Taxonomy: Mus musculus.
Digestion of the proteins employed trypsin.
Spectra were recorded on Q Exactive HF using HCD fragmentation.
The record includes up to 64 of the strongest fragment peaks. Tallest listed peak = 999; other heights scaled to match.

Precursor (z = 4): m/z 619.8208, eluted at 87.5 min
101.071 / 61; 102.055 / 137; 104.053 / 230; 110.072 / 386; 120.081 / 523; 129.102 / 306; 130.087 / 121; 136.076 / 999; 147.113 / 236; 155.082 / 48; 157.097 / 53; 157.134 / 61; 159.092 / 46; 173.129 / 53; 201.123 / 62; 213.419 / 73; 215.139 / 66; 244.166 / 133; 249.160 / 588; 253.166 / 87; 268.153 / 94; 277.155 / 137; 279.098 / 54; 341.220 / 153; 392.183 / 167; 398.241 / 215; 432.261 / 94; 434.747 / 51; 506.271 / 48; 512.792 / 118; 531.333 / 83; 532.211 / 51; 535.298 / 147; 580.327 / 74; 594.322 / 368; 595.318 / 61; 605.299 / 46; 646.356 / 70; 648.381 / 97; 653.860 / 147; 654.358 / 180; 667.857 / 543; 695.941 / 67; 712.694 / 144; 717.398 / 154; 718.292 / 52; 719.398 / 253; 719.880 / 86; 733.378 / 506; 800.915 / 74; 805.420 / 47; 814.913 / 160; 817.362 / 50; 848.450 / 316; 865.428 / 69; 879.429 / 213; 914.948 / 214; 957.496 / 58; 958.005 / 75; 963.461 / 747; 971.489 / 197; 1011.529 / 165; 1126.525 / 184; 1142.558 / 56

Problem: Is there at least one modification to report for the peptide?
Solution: No modifications to list.

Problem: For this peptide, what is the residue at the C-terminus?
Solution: Lysine [K].

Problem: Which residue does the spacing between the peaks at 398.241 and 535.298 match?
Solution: Delta = 137.057; match: histidine (H) (residue mass 137.059).

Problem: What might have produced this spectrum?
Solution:
- IRPMVRDGVYFMYEALHGPPK: 99%

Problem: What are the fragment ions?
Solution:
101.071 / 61 n/a; 102.055 / 137 Imm-E; 104.053 / 230 Imm-M; 110.072 / 386 Imm-H; 120.081 / 523 Imm-F; 129.102 / 306 y1-18; 130.087 / 121 y1-17; 136.076 / 999 Imm-Y; 147.113 / 236 y1; 155.082 / 48 internal-GP; 157.097 / 53 internal-GV; 157.134 / 61 n/a; 159.092 / 46 n/a; 173.129 / 53 n/a; 201.123 / 62 n/a; 213.419 / 73 n/a; 215.139 / 66 n/a; 244.166 / 133 y2; 249.160 / 588 n/a; 253.166 / 87 b2-17; 268.153 / 94 y5^2; 277.155 / 137 n/a; 279.098 / 54 n/a; 341.220 / 153 y3; 392.183 / 167 n/a; 398.241 / 215 y4; 432.261 / 94 n/a; 434.747 / 51 b7^2; 506.271 / 48 y9^2; 512.792 / 118 b9^2; 531.333 / 83 n/a; 532.211 / 51 n/a; 535.298 / 147 y5; 580.327 / 74 b5-17; 594.322 / 368 b10^2; 595.318 / 61 n/a; 605.299 / 46 n/a; 646.356 / 70 n/a; 648.381 / 97 y6; 653.860 / 147 n/a; 654.358 / 180 n/a; 667.857 / 543 b11^2; 695.941 / 67 n/a; 712.694 / 144 b18^3; 717.398 / 154 n/a; 718.292 / 52 n/a; 719.398 / 253 n/a; 719.880 / 86 n/a; 733.378 / 506 b12^2; 800.915 / 74 n/a; 805.420 / 47 n/a; 814.913 / 160 b13^2; 817.362 / 50 n/a; 848.450 / 316 y8; 865.428 / 69 n/a; 879.429 / 213 b14^2; 914.948 / 214 b15^2; 957.496 / 58 n/a; 958.005 / 75 n/a; 963.461 / 747 n/a; 971.489 / 197 b16^2; 1011.529 / 165 y9; 1126.525 / 184 n/a; 1142.558 / 56 y10

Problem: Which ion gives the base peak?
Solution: What appears at m/z 136.076 is Imm-Y, namely the immonium ion of tyrosine.

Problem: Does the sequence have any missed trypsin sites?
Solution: 1, on the C-terminal side of R6.

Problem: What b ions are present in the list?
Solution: b7, b9, b10, b11, b12, b13, b14, b15, b16 and b18.

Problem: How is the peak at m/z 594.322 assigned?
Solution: m/z 594.322 is identified as b10^2, representing the first 10 residues (IRPMVRDGVY), charge 2+.